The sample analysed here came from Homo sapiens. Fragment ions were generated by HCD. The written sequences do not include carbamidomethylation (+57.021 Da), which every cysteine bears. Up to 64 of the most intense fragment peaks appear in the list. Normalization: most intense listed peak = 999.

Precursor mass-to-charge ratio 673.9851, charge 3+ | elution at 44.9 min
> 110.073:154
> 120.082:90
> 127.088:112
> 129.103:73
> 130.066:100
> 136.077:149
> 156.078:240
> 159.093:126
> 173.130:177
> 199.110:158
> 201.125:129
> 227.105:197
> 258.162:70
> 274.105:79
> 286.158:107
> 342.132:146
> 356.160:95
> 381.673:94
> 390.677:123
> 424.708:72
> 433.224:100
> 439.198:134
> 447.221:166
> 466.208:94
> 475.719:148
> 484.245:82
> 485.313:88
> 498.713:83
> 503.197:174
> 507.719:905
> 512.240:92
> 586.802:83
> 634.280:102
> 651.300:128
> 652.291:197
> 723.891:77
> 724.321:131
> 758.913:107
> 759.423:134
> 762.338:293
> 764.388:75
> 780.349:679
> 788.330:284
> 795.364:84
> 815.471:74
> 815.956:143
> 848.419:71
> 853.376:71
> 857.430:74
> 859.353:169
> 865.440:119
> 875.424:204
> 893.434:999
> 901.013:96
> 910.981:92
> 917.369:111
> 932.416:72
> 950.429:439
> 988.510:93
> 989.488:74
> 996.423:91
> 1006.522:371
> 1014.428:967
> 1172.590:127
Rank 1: EAQHWQLLPEDGIM(+15.99)AEH - 99%
Chemical formula: C88H130N24O29S
Theoretical neutral mass: 2018.9156 Da
Matched intensity: 72%
Bond coverage: 10 of 16
From protein: Semaphorin-7A (SEMA7A, O75326)
Species: Homo sapiens
Neutral mass: 2018.933 Da
Residues whose order the peaks leave open: E1-H4, D11-I13, A15-E16
Ion assignments: [(110.073, "Imm-H"), (156.078, "y1"), (159.093, "Imm-W"), (199.110, "internal PE-CO"), (227.105, "internal PE"), (342.132, "internal PED"), (356.160, "y3"), (381.673, "b6-H2O++"), (390.677, "b6++"), (439.198, "y4-CH4SO"), (447.221, "b7++"), (466.208, "b4"), (475.719, "y9-CH4SO++"), (498.713, "y9-H2O++"), (503.197, "y4"), (507.719, "y9++"), (512.240, "internal PEDGI"), (634.280, "b5-H2O"), (652.291, "b5"), (762.338, "b6-H2O"), (780.349, "b6"), (788.330, "y7"), (853.376, "y8-CH4SO"), (865.440, "a7"), (875.424, "b7-H2O"), (893.434, "b7"), (917.369, "y8"), (950.429, "y9-CH4SO"), (988.510, "b8-H2O"), (989.488, "b8-NH3"), (996.423, "y9-H2O"), (1006.522, "b8"), (1014.428, "y9")]